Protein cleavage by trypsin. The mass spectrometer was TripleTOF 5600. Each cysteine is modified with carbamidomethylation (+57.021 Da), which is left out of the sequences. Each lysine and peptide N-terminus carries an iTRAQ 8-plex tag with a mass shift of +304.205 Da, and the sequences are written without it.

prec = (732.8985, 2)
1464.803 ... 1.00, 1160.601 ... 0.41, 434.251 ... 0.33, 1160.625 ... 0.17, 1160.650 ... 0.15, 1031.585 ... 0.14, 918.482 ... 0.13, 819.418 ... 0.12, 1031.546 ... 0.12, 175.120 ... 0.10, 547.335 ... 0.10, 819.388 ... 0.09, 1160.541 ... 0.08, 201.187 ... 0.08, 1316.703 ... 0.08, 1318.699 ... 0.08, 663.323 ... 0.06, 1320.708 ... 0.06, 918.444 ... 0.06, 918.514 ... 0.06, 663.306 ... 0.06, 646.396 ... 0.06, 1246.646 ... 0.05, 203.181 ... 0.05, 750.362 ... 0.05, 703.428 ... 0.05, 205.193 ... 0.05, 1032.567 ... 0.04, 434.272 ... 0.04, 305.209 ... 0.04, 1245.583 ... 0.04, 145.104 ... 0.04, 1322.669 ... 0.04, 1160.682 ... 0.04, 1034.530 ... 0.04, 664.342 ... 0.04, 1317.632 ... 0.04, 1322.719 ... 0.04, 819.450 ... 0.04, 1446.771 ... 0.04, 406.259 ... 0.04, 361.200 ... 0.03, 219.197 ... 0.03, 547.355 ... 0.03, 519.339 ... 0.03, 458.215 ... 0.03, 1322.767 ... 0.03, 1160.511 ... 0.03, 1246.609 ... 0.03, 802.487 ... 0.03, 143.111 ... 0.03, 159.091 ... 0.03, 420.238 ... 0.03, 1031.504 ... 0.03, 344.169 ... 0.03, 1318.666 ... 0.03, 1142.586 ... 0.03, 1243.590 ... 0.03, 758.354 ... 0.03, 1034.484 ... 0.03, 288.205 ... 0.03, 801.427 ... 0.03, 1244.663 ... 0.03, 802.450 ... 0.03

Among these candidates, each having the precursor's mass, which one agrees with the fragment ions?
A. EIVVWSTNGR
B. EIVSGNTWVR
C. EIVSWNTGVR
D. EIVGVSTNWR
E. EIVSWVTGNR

D, i.e. EIVGVSTNWR.

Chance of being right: 99%
Fragment ions: parent at 1464.80, b1 at 434.25, y8 at 918.48, y7 at 819.42, y9 at 1031.55, y1 at 175.12, b2 at 547.34, y5 at 663.32, b3 at 646.40, b4 at 703.43, a1 at 406.26, y2 at 361.20, a2 at 519.34, y3-17 at 458.22, b5 at 802.49, immonium W at 159.09, y2-17 at 344.17